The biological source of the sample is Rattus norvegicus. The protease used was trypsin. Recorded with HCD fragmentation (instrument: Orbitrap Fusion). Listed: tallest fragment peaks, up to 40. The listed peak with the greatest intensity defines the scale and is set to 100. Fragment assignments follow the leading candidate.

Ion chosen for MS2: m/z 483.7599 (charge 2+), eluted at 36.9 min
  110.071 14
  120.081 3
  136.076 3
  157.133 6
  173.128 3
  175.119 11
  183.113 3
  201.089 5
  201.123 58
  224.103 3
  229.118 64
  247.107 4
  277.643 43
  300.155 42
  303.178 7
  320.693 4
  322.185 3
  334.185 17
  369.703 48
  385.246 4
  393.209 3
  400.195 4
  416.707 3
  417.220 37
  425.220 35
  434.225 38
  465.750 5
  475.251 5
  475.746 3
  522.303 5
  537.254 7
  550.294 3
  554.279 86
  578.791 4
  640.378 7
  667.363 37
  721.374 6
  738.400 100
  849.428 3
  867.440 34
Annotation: 738.40 (y6), 554.28 (y4), 229.12 (b2), 201.12 (a2), 369.70 (y6 2+), 277.64 (y4 2+), 300.16 (b3), 434.23 (y7 2+), 667.36 (y5), 417.22 (y3), 425.22 (y7-H2O 2+), 867.44 (y7), 334.19 (y5 2+), 110.07 (Imm-H), 175.12 (y1), 303.18 (y2), 537.25 (y4-NH3), 721.37 (y6-NH3), 475.25 (precursor-NH3 2+), 522.30 (a5), 400.20 (y3-NH3), 550.29 (b5), 849.43 (y7-H2O), 322.19 (int. ALH)
Rank 1: VEALHNQR (99%)
Chemical formula: C40H67N15O13; Calculated monoisotopic mass: 965.5043 Da; Share of listed intensity explained: 92%; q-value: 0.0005; Peptide ends: one end was not made by the enzyme; Order not fixed by the main ion series: none